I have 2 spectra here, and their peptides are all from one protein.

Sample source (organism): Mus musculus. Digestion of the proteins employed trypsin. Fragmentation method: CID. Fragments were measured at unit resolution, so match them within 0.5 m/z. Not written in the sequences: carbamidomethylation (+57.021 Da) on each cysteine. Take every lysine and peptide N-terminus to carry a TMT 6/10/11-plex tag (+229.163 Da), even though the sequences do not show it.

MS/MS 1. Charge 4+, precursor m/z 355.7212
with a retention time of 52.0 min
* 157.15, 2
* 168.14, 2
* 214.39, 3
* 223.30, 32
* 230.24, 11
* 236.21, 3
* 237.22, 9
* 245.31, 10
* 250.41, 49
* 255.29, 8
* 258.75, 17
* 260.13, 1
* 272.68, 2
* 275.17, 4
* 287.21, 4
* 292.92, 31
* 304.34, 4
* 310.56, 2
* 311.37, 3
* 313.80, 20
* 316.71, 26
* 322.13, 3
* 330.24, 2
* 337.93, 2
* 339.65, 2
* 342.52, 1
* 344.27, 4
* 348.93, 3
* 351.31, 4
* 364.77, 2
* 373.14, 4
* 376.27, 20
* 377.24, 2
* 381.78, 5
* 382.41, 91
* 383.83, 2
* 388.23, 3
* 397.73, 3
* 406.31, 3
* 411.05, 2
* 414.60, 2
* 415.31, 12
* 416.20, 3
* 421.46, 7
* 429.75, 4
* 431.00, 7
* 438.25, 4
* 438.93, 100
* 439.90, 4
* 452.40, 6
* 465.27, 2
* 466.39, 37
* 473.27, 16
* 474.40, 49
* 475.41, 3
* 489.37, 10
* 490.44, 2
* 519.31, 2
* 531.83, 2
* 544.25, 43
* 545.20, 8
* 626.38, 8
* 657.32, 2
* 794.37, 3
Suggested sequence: GWALHHLK, probability 99%
Fragment matches:
y5++	438.93
y4++	382.41
y6++	474.40
b3+	544.25
b6++	466.39
y5+++	292.92
y6+++	316.71
y1+	376.27
y3++	313.80
b2+	473.27
y2+	489.37
y2++	245.31
b2++	237.22
b3+ iso1	545.20
y3+	626.38
b1+	287.21
b5+	794.37
b5++	397.73
y1+ iso1	377.24
b4+	657.32
y2+ iso1	490.44

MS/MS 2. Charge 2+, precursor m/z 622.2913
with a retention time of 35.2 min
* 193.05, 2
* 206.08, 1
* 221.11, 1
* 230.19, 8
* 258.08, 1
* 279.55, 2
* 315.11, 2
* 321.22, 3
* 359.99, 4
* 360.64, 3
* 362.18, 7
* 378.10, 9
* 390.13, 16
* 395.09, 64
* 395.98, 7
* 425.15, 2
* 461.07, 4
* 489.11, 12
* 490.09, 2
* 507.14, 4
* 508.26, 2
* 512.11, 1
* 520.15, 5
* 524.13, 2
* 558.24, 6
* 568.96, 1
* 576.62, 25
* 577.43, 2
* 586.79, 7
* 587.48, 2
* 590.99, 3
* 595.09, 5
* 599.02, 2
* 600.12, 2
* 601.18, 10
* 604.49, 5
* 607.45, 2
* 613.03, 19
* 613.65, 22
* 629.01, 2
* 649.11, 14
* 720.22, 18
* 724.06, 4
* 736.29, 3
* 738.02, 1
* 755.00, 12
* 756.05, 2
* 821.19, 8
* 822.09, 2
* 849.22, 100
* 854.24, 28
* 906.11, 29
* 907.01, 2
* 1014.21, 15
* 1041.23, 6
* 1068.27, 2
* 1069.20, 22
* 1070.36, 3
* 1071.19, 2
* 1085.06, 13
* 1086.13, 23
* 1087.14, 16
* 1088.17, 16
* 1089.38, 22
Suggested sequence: CVCAEGYR, probability 99%
Fragment matches:
b5+	849.22
y3+	395.09
y7+	854.24
b7+	1069.20
precursor-H2O++	613.03
b4+	720.22
b1+	390.13
b3+	649.11
b2+	489.11
y6++ or y3-NH3+	378.10
a5+	821.19
a1+	362.18
y3+ iso1	395.98
a7+	1041.23
y5+	595.09
a2+	461.07
y4-NH3+	507.14
b7+ iso1	1070.36
y4+	524.13
y4-NH3+ iso1	508.26
b2+ iso1	490.09

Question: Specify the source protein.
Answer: Protein disulfide isomerase Creld1 (Creld1, Q91XD7).

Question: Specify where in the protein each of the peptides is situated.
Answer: GWALHHLK (235-242), CVCAEGYR (330-337).

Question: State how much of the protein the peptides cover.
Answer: The protein has 420 residues and they cover 16 of them (4%).